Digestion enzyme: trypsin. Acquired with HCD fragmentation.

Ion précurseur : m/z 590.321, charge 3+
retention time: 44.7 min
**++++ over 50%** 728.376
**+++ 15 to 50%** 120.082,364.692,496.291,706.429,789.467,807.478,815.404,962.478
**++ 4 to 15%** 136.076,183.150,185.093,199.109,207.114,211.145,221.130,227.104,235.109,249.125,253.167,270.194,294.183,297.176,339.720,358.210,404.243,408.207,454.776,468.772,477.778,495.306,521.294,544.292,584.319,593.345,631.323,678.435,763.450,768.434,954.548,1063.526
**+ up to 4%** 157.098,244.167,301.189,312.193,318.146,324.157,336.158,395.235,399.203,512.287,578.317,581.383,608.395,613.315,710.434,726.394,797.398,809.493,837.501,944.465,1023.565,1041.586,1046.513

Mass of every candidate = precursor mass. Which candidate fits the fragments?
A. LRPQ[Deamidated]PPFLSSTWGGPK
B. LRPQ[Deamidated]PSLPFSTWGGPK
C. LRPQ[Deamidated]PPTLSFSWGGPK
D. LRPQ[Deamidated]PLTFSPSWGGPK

Answer: D
Looking at matched b and y ions, we get 8 for A, 8 for B, 9 for C and 22 for D.

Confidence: 99%
Fragment matches:
244.167: y2
301.189: y3
358.210: y4
544.292: y5
631.323: y6
728.376: y7
364.692: y7++
815.404: y8
408.207: y8++
962.478: y9
1063.526: y10
270.194: b2
496.291: b4
593.345: b5
297.176: b5++
706.429: b6
807.478: b7
404.243: b7++
954.548: b8
477.778: b8++
1041.586: b9
521.294: b9++
613.315: y6-H2O
797.398: y8-H2O
399.203: y8-H2O++
944.465: y9-H2O
253.167: b2-NH3
789.467: b7-H2O
395.235: b7-H2O++
468.772: b8-H2O++
1023.565: b9-H2O
512.287: b9-H2O++
678.435: a6
584.319: precursor-H2O+++
157.098: SP-CO internal
183.150: PL-CO internal
185.093: SP internal
199.109: PQ[Deamidated]-CO internal
207.114: FS-CO internal
211.145: PL internal
221.130: TF-CO internal
227.104: PQ[Deamidated] internal
235.109: FS internal
249.125: TF internal
294.183: PLT-H2O internal
312.193: PLT internal
318.146: TFS-H2O internal
324.157: PQ[Deamidated]P internal
336.158: TFS internal
120.082: F immonium